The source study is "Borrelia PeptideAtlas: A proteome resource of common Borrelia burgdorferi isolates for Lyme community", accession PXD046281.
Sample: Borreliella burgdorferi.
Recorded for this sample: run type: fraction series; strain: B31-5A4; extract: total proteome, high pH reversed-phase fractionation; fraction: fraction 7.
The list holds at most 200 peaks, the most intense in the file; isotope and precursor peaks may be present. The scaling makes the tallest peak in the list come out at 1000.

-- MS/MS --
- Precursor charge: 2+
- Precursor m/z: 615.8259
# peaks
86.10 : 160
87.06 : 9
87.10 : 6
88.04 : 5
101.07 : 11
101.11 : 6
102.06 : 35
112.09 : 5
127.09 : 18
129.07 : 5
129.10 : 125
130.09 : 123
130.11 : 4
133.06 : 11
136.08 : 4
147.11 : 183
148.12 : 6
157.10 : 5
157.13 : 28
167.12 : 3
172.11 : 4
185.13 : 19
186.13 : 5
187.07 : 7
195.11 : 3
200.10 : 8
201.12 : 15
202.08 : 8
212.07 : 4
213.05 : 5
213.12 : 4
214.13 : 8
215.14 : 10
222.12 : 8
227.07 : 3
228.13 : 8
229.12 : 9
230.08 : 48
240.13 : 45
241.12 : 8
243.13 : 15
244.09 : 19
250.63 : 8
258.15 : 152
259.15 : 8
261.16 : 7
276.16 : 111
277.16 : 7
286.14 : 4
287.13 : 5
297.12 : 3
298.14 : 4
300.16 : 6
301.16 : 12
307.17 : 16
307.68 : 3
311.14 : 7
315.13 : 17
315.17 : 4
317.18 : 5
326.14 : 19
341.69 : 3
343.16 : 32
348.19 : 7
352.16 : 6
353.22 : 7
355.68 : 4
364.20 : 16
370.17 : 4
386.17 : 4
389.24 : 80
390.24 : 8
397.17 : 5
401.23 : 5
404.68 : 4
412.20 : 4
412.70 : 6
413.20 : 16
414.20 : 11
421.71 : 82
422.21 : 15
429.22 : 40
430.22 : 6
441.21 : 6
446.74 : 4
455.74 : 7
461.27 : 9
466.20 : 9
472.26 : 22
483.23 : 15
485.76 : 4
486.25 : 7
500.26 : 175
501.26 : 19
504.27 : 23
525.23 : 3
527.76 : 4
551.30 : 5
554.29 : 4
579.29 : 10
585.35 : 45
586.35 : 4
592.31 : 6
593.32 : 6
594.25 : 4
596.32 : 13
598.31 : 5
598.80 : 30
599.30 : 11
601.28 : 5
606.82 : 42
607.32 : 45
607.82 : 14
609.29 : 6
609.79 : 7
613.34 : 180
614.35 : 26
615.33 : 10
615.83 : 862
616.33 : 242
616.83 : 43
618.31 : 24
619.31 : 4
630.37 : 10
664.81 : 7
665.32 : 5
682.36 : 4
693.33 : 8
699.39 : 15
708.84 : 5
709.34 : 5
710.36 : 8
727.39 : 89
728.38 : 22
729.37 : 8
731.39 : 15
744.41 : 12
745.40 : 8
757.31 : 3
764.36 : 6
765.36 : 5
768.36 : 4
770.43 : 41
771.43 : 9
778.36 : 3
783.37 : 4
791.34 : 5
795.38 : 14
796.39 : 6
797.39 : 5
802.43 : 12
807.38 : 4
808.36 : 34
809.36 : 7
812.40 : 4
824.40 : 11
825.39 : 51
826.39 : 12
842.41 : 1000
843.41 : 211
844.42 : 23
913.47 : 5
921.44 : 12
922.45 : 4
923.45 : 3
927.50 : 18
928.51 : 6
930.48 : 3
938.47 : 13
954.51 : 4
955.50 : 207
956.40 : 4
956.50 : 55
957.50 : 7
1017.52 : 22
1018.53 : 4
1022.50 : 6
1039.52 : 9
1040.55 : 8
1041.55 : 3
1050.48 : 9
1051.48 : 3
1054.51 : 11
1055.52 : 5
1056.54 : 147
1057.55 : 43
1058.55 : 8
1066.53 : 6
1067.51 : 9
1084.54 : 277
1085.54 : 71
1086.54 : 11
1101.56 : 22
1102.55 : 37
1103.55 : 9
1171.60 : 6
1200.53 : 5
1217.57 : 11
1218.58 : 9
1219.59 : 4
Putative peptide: QQDKNLN[Deamidated]IEK (prob. 90%)
Error: +9.8 ppm
Observed mass: 1229.637 Da
Peak identities:
86.10	imm(L/I)
87.06	imm(N)
87.10	imm(L/I) isotope
88.04	imm(D)
101.07	a1
101.11	imm(K)
102.06	imm(E)
129.10	y1-H2O
130.09	y1-NH3
130.11	y1-H2O isotope
147.11	y1
148.12	y1 isotope
201.12	internal LN[Deamidated]-CO
215.14	internal IE-CO
228.13	internal NL
229.12	internal LN[Deamidated]
243.13	internal IE
244.09	internal QD
258.15	y2-H2O
259.15	y2-H2O isotope
276.16	y2
277.16	y2 isotope
343.16	internal NLN[Deamidated]
355.68	b6-NH3++
364.20	b6++
389.24	y3
390.24	y3 isotope
412.70	b7-H2O++
413.20	b7-NH3++
421.71	b7++
422.21	b7++ isotope
472.26	a4
483.23	b4-NH3
486.25	y4-H2O
500.26	b4
501.26	b4 isotope
504.27	y4
606.82	parent-H2O++
607.32	parent-NH3++
607.82	parent-NH3++ isotope
615.83	parent++
616.33	parent++ isotope
616.83	parent++ 2nd isotope
699.39	a6
710.36	b6-NH3
727.39	b6
728.38	b6 isotope
729.37	b6 2nd isotope
731.39	y6
824.40	b7-H2O
825.39	b7-NH3
826.39	b7-NH3 isotope
842.41	b7
843.41	b7 isotope
844.42	b7 2nd isotope
927.50	a8
928.51	a8 isotope
938.47	b8-NH3
955.50	b8
956.50	b8 isotope
957.50	b8 2nd isotope
1056.54	a9
1057.55	a9 isotope
1058.55	a9 2nd isotope
1066.53	b9-H2O
1067.51	b9-NH3
1084.54	b9
1085.54	b9 isotope
1086.54	b9 2nd isotope
1102.55	y9
1103.55	y9 isotope